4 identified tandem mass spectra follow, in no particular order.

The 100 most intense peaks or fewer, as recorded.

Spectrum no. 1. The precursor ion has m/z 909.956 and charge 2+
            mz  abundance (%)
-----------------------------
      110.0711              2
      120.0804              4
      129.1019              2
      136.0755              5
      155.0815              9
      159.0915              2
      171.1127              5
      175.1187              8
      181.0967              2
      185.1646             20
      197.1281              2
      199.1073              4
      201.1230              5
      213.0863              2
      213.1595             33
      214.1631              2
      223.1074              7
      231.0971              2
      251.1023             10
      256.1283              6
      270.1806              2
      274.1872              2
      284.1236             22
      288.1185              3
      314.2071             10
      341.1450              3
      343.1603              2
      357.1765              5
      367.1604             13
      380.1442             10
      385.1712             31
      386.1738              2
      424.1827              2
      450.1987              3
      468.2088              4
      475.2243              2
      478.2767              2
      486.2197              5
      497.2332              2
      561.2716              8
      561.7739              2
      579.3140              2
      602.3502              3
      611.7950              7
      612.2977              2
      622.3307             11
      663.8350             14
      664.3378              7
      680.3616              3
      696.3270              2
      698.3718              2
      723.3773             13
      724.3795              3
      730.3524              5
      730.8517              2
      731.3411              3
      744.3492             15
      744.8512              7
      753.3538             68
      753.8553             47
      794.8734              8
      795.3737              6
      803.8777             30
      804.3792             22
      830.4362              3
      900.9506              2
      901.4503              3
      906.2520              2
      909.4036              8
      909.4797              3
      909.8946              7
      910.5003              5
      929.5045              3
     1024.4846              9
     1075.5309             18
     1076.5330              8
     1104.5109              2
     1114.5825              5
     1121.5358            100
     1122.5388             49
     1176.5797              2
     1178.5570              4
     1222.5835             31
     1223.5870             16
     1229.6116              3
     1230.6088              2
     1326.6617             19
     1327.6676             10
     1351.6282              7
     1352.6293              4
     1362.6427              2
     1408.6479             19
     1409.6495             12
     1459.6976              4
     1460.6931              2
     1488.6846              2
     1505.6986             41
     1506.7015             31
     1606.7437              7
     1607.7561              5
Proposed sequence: LVTPGETPS[Formyl]WTGSGFVR (0.85); something unlisted (0.15)
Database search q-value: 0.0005
Neutral mass: 1817.897 Da
Fragment assignments: imm. F at 120.0804, internal PG at 155.0815, imm. W at 159.0915, internal TP-28 at 171.1127, y(1) at 175.1187, internal TP-18 at 181.0967, a(2) at 185.1646, internal TP at 199.1073, internal VT at 201.1230, internal PS[Formyl] at 213.0863, b(2) at 213.1595, b(2) isotope at 214.1631, internal ET at 231.0971, internal TPG at 256.1283, y(2) at 274.1872, internal PGE at 284.1236, internal GET at 288.1185, b(3) at 314.2071, internal TPGE at 385.1712, internal TPGE isotope at 386.1738, y(4) at 478.2767, y(10)^2 at 561.2716, y(10)^2 isotope at 561.7739, b(6)-18 at 579.3140, y(11)^2 at 611.7950, y(11)^2 isotope at 612.2977, y(6) at 622.3307, b(7)-18 at 680.3616, b(7) at 698.3718, y(7) at 723.3773, y(7) isotope at 724.3795, y(14)-18^2 at 744.3492, y(14)-18^2 isotope at 744.8512, y(14)^2 at 753.3538, y(14)^2 isotope at 753.8553, y(15)-18^2 at 794.8734, y(15)-18^2 isotope at 795.3737, y(15)^2 at 803.8777, y(15)^2 isotope at 804.3792, parent-18^2 at 900.9506, parent-18^2 isotope at 901.4503, y(9) at 1024.4846, y(10)-17 at 1104.5109, y(10) at 1121.5358, y(10) isotope at 1122.5388, y(11) at 1222.5835, y(11) isotope at 1223.5870, y(12) at 1351.6282, y(12) isotope at 1352.6293, y(13) at 1408.6479, y(13) isotope at 1409.6495, y(14)-17 at 1488.6846, y(14) at 1505.6986, y(14) isotope at 1506.7015, y(15) at 1606.7437, y(15) isotope at 1607.7561

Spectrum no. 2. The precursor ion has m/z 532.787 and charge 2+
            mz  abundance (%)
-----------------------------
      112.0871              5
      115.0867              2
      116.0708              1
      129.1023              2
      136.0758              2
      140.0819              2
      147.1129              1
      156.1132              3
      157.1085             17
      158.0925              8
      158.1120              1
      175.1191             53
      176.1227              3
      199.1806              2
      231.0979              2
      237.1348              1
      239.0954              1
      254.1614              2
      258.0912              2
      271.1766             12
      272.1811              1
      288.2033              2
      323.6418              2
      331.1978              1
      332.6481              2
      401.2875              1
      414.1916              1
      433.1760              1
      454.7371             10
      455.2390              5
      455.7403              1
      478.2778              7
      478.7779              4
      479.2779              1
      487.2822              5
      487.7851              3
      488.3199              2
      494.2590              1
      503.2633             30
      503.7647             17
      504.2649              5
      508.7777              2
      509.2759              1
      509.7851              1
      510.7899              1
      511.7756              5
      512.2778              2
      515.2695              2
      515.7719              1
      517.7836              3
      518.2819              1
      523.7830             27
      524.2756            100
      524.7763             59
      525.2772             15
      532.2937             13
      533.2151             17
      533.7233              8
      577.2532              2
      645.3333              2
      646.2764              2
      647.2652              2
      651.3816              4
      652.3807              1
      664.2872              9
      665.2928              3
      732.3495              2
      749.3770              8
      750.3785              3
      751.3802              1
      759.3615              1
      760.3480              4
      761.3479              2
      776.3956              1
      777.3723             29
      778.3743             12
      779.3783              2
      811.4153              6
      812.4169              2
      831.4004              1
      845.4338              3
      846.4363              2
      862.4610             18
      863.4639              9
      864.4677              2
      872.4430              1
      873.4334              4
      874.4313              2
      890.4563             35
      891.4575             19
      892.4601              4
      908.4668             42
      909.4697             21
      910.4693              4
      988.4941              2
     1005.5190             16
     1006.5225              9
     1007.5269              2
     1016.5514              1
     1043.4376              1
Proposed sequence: RPC[Carbamidomethyl]YSILR (0.99)
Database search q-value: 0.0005
Neutral mass: 1063.559 Da
Specificity: one end was not made by the enzyme
Fragment assignments: imm. R-17 at 112.0871, imm. Y at 136.0758, y(1)-18 at 157.1085, y(1)-17 at 158.0925, y(1)-18 isotope at 158.1120, y(1) at 175.1191, y(1) isotope at 176.1227, b(2)-17 at 237.1348, b(2) at 254.1614, internal PC[Carbamidomethyl] at 258.0912, y(2)-17 at 271.1766, y(2)-17 isotope at 272.1811, y(2) at 288.2033, b(5)-18^2 at 323.6418, b(5)^2 at 332.6481, y(3) at 401.2875, b(3) at 414.1916, y(7)^2 at 454.7371, y(7)^2 isotope at 455.2390, y(7)^2 2nd isotope at 455.7403, y(4) at 488.3199, parent-18^2 at 523.7830, parent-17^2 at 524.2756, parent-17^2 isotope at 524.7763, parent-17^2 2nd isotope at 525.2772, b(4) at 577.2532, b(5)-18 at 646.2764, b(5)-17 at 647.2652, y(5) at 651.3816, y(5) isotope at 652.3807, b(5) at 664.2872, b(5) isotope at 665.2928, a(6) at 749.3770, a(6) isotope at 750.3785, a(6) 2nd isotope at 751.3802, b(6)-18 at 759.3615, b(6)-17 at 760.3480, b(6)-17 isotope at 761.3479, b(6) at 777.3723, b(6) isotope at 778.3743, b(6) 2nd isotope at 779.3783, y(6) at 811.4153, y(6) isotope at 812.4169, a(7) at 862.4610, a(7) isotope at 863.4639, a(7) 2nd isotope at 864.4677, b(7)-18 at 872.4430, b(7)-17 at 873.4334, b(7)-17 isotope at 874.4313, b(7) at 890.4563, b(7) isotope at 891.4575, b(7) 2nd isotope at 892.4601, y(7) at 908.4668, y(7) isotope at 909.4697, y(7) 2nd isotope at 910.4693

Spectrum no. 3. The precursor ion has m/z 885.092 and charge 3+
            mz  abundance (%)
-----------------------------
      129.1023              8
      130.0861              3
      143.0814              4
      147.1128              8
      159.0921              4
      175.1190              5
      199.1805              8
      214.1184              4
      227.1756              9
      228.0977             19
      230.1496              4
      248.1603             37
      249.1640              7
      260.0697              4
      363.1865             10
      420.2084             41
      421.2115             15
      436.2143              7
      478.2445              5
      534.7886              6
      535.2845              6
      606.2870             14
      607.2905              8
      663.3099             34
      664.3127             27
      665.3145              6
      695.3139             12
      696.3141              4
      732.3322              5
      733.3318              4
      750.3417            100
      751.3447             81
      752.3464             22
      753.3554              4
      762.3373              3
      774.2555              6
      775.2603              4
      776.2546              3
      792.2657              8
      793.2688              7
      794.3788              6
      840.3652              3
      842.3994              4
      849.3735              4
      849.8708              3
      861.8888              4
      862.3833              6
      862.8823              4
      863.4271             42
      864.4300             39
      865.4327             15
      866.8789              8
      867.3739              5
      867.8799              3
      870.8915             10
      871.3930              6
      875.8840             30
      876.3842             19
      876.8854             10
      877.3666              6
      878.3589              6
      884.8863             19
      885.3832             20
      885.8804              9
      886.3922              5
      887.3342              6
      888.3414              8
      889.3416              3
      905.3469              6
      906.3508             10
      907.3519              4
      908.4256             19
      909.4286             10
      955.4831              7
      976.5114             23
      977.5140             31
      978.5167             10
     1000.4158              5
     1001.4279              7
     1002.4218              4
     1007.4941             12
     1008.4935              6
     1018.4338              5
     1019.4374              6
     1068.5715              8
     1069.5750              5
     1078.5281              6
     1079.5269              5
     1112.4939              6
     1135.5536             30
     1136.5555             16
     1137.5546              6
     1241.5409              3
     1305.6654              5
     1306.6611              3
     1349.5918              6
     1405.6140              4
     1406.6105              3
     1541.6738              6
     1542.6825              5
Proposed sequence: LLEGEEQRLC[Trioxidation]EGIGAVNVC[Carbamidomethyl]VSSSR (0.90)
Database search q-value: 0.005
Neutral mass: 2652.254 Da
Fragment assignments: y(1) at 175.1190, a(2) at 199.1805, b(2) at 227.1756, y(4) at 436.2143, b(8)^2 at 478.2445, b(9)^2 at 534.7886, y(5) at 535.2845, y(6) at 695.3139, y(6) isotope at 696.3141, y(7) at 794.3788, y(8) at 908.4256, y(8) isotope at 909.4286, b(8) at 955.4831, y(9) at 1007.4941, y(9) isotope at 1008.4935, b(9) at 1068.5715, b(9) isotope at 1069.5750, y(10) at 1078.5281, y(10) isotope at 1079.5269, y(20)-17^2 at 1112.4939, y(11) at 1135.5536, y(11) isotope at 1136.5555, y(11) 2nd isotope at 1137.5546, y(13) at 1305.6654, y(13) isotope at 1306.6611, b(12) at 1405.6140, b(12) isotope at 1406.6105

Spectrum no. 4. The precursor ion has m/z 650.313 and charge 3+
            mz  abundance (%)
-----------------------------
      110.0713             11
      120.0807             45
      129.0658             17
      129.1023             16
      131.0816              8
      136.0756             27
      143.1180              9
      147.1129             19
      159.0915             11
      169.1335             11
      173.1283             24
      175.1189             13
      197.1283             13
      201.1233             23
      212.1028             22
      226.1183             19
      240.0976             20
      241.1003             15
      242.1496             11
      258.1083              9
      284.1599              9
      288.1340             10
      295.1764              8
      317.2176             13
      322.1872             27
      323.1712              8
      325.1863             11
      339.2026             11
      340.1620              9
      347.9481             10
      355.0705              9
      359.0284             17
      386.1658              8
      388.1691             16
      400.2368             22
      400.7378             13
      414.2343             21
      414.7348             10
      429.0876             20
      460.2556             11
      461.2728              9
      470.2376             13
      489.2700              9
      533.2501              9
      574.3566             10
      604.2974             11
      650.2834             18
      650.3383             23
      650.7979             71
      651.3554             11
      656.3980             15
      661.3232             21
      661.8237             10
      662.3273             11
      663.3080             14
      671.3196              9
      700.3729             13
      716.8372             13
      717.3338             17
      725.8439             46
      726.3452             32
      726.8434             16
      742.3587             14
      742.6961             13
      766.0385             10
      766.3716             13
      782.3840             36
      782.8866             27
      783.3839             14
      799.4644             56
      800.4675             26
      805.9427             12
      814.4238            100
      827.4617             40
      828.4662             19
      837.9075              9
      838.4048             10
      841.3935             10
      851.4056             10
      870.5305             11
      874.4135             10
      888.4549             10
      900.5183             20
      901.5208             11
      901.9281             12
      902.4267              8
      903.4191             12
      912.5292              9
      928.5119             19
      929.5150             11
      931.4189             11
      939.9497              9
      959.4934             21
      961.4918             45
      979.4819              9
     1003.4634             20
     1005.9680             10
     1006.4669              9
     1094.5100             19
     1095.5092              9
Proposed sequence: AGT[Formyl]QIENIDEDFRDGLK (0.85); something unlisted (0.15)
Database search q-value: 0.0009
Neutral mass: 1947.917 Da
Fragment assignments: imm. F at 120.0807, b(2) at 129.0658, y(1)-18 at 129.1023, y(1) at 147.1129, b(3)-18 at 240.0976, b(3) at 258.1083, y(3) at 317.2176, b(4) at 386.1658, y(4)-18 at 414.2343, y(10)^2 at 604.2974, y(11)^2 at 661.3232, y(11)^2 isotope at 661.8237, y(11)^2 2nd isotope at 662.3273, y(12)-18^2 at 716.8372, y(12)-17^2 at 717.3338, y(12)^2 at 725.8439, y(12)^2 isotope at 726.3452, y(12)^2 2nd isotope at 726.8434, y(13)^2 at 782.3840, y(13)^2 isotope at 782.8866, y(13)^2 2nd isotope at 783.3839, y(14)-17^2 at 837.9075, y(14)-17^2 isotope at 838.4048, y(8) at 979.4819, y(9) at 1094.5100, y(9) isotope at 1095.5092

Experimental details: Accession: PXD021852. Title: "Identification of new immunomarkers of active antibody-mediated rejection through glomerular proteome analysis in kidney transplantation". This sample is of Homo sapiens origin. The peptides result from digestion with trypsin. What were the spectra measured on? Orbitrap Fusion Lumos.